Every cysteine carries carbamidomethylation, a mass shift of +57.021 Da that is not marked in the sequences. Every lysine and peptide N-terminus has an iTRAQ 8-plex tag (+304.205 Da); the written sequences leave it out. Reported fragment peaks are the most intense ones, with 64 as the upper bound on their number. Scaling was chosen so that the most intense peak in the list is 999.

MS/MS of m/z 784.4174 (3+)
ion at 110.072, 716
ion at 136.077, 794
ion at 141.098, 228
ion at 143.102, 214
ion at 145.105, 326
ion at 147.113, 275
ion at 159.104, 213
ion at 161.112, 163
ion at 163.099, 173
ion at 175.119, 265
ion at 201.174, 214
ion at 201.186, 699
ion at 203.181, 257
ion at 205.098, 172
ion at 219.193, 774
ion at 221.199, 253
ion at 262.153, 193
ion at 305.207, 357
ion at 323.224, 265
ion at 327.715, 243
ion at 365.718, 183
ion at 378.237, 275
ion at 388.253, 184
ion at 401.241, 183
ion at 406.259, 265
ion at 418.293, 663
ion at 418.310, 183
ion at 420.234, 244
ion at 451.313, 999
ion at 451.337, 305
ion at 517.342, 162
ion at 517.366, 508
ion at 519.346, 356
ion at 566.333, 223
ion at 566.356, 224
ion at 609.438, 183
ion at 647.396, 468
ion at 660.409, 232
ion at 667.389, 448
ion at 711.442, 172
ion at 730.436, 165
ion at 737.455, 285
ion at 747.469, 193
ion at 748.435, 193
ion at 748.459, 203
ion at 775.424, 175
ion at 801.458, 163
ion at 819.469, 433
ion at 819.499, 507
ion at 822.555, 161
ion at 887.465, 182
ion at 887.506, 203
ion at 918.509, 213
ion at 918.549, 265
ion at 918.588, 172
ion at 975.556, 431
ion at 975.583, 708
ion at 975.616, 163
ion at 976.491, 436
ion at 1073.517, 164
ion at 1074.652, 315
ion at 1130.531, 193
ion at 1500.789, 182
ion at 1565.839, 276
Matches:
1) TLQTAVGVFGGEGYTDK: very strong, 99%
Modified residues: only the fixed ones; Chemical formula: C91[13C]14H167N25[15N]2O33; Matched intensity: 30%; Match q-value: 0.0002
Matched peaks:
y1: 451.313
y2: 566.356
y3: 667.389
y5: 887.465
b1: 406.259
b2: 519.346
b3: 647.396
b4: 748.459
b5: 819.499
b6: 918.549
b7: 975.583
b8: 1074.652
b4-H2O: 730.436
imm. Y: 136.077

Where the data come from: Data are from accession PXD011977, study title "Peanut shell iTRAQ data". Organism: Arachis hypogaea. Proteins were proteolysed with trypsin. Analysis was carried out on TripleTOF 5600.